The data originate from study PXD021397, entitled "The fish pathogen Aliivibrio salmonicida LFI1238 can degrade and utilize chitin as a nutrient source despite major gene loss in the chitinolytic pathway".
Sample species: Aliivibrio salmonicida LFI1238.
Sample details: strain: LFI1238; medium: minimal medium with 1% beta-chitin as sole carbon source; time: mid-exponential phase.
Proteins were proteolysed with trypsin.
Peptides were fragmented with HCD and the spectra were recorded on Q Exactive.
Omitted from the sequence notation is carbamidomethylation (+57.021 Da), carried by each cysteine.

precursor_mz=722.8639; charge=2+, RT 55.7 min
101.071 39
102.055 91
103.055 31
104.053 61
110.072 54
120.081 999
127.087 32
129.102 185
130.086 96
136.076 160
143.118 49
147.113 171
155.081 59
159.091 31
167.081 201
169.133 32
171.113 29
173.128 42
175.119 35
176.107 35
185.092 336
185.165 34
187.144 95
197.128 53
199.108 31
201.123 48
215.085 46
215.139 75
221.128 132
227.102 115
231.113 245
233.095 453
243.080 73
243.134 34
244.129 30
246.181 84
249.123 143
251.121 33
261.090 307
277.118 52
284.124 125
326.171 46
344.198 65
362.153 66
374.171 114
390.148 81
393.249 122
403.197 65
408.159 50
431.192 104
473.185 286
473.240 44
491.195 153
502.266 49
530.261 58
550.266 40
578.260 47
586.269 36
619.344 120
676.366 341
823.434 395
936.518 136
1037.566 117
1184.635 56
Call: EMFTLFGPEFVK
Confidence: confident, 99%
Competing matches: none
Precursor mass error: +1.7 ppm
Explained intensity: 73%
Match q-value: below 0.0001
Protein match: Orotidine 5'-phosphate decarboxylase (pyrF, B6EIY4)
Residues: 37-48
Protein's organism: Aliivibrio salmonicida
Order not fixed by the main ion series: E1-M2, P8-E9
Ion assignments:
101.071 39 none
102.055 91 a1
103.055 31 none
104.053 61 M immonium
110.072 54 none
120.081 999 F immonium
127.087 32 int. GP-28
129.102 185 y1-18
130.086 96 y1-17
136.076 160 none
143.118 49 none
147.113 171 y1
155.081 59 int. GP
159.091 31 none
167.081 201 none
169.133 32 none
171.113 29 none
173.128 42 none
175.119 35 none
176.107 35 none
185.092 336 none
185.165 34 none
187.144 95 int. TL-28
197.128 53 int. TL-18
199.108 31 int. PE-28
201.123 48 none
215.085 46 none
215.139 75 int. TL
221.128 132 int. FT-28
227.102 115 int. PE
231.113 245 int. FT-18
233.095 453 a2
243.080 73 b2-18
243.134 34 none
244.129 30 none
246.181 84 y2
249.123 143 int. FT
251.121 33 none
261.090 307 b2
277.118 52 int. EF
284.124 125 int. GPE
326.171 46 none
344.198 65 none
362.153 66 none
374.171 114 int. PEF
390.148 81 b3-18
393.249 122 y3
403.197 65 none
408.159 50 b3
431.192 104 int. FGPE
473.185 286 none
473.240 44 int. PEFV
491.195 153 b4-18
502.266 49 none
530.261 58 none
550.266 40 none
578.260 47 none
586.269 36 none
619.344 120 y5
676.366 341 y6
823.434 395 y7
936.518 136 y8
1037.566 117 y9
1184.635 56 y10